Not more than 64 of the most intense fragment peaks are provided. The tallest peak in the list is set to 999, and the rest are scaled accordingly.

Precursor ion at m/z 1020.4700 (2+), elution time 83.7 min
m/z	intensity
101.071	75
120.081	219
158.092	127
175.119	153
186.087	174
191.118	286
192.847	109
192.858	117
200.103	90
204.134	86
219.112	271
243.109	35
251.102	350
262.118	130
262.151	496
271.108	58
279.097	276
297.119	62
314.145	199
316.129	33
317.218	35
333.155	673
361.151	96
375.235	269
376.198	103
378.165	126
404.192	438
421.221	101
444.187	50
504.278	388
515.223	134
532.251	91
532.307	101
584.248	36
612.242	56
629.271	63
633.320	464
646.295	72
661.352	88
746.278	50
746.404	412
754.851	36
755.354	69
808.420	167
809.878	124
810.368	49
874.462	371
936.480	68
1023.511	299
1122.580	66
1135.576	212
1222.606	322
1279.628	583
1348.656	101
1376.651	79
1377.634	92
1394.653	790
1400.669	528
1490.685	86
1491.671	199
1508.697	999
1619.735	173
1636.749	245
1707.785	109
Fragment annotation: y1 +R (175.119) | y2 +S (262.151) | y3 +I (375.235) | y4 +E (504.278) | y5 +E (633.320) | y6 +L (746.404) | y7 +Q (874.462) | y9 +NF (1135.576) | y10 +S (1222.606) | y11 +G (1279.628) | y12 +N[+0.9840] (1394.653) | y13 +N (1508.697) | y13²⁺ (754.851) | y14 +Q (1636.749) | y15 +A (1707.785) | b2 +AF (219.112) | b3 +N (333.155) | b4 +A (404.192) | b5 +Q (532.251) | b6 +N (646.295) | y1-NH3 (158.092) | y12-H2O (1376.651) | y12-NH3 (1377.634) | y13-H2O (1490.685) | y13-NH3 (1491.671) | y14-NH3 (1619.735) | y14-H2O²⁺ (809.878) | y14-NH3²⁺ (810.368) | b3-NH3 (316.129) | b5-NH3 (515.223) | b6-NH3 (629.271) | a2 (191.118) | a4 (376.198) | int(NA) (186.087) | int(AQ) (200.103) | int(QN) (243.109) | int(FN) (262.118) | int(NAQ) (314.145) | imm. Q (101.071) | imm. F (120.081)
What it could be:
#1 AFNAQNN[+0.9840]GSNFQLEEISR (99%)
Modifications: deamidation on N7; Chemical formula: C86H130N26O32; Mass error: -4.4 ppm; Intensity explained: 76%; Bonds covered: 15 of 17; From protein: Alpha-2-HS-glycoprotein (AHSG, P02765); Protein positions: 170-187; Taxon: Homo sapiens; Measured neutral mass: 2038.925 Da

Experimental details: The sample is from Homo sapiens. Conditions of this sample: extract: depleted plasma, basic reversed-phase peptide fraction; fraction: 6. Tandem mass spectra were obtained by HCD.